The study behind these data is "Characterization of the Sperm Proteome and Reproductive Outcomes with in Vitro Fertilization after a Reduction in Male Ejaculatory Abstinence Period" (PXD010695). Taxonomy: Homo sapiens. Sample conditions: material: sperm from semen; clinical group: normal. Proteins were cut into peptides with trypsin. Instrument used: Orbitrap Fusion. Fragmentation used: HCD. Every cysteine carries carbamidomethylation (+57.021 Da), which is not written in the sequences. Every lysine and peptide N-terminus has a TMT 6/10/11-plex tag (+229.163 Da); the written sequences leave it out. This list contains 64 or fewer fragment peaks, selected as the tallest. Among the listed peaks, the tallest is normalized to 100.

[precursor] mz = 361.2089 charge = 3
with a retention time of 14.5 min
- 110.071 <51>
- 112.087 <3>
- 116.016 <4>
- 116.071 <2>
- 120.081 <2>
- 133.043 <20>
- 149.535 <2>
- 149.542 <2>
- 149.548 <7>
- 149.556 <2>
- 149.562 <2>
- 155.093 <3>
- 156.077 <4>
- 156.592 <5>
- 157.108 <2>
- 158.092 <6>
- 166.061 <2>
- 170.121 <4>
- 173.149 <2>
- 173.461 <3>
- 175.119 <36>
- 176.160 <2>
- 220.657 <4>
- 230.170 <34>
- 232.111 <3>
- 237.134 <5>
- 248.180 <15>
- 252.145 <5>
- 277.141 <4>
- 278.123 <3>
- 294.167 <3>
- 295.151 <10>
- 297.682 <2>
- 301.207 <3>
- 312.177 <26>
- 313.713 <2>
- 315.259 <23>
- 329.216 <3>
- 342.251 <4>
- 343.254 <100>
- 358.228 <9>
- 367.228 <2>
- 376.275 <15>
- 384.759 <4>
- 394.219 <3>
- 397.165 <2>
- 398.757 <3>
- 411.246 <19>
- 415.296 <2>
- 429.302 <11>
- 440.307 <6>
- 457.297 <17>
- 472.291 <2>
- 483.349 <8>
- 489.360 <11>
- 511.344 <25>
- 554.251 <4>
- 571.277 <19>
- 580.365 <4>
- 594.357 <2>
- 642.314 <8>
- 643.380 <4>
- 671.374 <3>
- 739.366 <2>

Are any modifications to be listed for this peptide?
No, there is none to report.

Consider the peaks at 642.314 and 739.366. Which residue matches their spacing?
Spacing 97.052 -> proline (P), residue mass 97.053.

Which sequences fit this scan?
1) IPACVHR - 99%

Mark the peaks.
175.119 y_1 | 312.177 y_2 | 156.592 y_2^2+ | 411.246 y_3 | 571.277 y_4 | 642.314 y_5 | 739.366 y_6 | 343.254 b_1 | 440.307 b_2 | 511.344 b_3 | 671.374 b_4 | 157.108 y_1-H2O | 158.092 y_1-NH3 | 294.167 y_2-H2O | 295.151 y_2-NH3 | 394.219 y_3-NH3 | 554.251 y_4-NH3 | 315.259 a_1 | 483.349 a_3 | 643.380 a_4 | 237.134 int VH | 397.165 int CVH | 110.071 immonium H | 112.087 immonium R-NH3 | 133.043 immonium C(cam) | 230.170 intact tag

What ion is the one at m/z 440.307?
It is b_2 at m/z 440.307: the first 2 residues (IP), charge 1+.

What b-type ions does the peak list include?
b1, b2, b3 and b4.

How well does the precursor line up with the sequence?
Error in ppm: -1.5 (calculated m/z 361.2095).